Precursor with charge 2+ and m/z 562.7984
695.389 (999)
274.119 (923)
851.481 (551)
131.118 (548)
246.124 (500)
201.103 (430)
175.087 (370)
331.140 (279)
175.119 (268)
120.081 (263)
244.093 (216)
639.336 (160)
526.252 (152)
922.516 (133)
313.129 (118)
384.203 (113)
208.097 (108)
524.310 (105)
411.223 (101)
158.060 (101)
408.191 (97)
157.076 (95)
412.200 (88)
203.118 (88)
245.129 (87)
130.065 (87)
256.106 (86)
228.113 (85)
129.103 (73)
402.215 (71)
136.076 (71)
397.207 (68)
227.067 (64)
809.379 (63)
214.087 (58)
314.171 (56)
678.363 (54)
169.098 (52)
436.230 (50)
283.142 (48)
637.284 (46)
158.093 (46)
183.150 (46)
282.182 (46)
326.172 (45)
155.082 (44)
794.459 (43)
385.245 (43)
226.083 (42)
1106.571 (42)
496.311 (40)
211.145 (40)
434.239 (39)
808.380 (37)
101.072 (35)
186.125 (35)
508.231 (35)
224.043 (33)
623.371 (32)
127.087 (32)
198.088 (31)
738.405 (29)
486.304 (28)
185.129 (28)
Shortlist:
* W(ox)AGVPFYIR - 90%
Mass error: +0.7 ppm
Intensity explained: 57%
Backbone bonds with an ion: 5 of 8
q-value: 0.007
Protein match: Glucose-6-phosphate 1-dehydrogenase (zwf, P54547)
Species: Bacillus subtilis
Neutral mass: 1123.582 Da
Order not shown by the fragments: P5-I8
Peaks accounted for: 120.081 = F immonium, 136.076 = Y immonium, 158.093 = y1-NH3, 175.087 = a1, 175.119 = y1, 245.129 = int(PF), 246.124 = a2, 256.106 = b2-H2O, 274.119 = b2, 313.129 = b3-H2O, 331.140 = b3, 408.191 = int(PFY), 412.200 = b4-H2O, 434.239 = y3-NH3, 678.363 = y5-NH3, 695.389 = y5, 794.459 = y6, 851.481 = y7, 922.516 = y8

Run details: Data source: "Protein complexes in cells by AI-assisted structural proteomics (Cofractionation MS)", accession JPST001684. The sample was sourced from Bacillus subtilis subsp. subtilis str. 168. B. subtilis 168 cells crosslinked in cell with DSSO or untreated, lysed, native size-exclusion co-fractionation, trypsin digestion, C18 cleanup; label-free LC-MS/MS on Q Exactive HF with Ultimate 3000, 90 min gradient; MaxQuant peak lists. Sample conditions: strain: 168. Digestion of the proteins employed trypsin.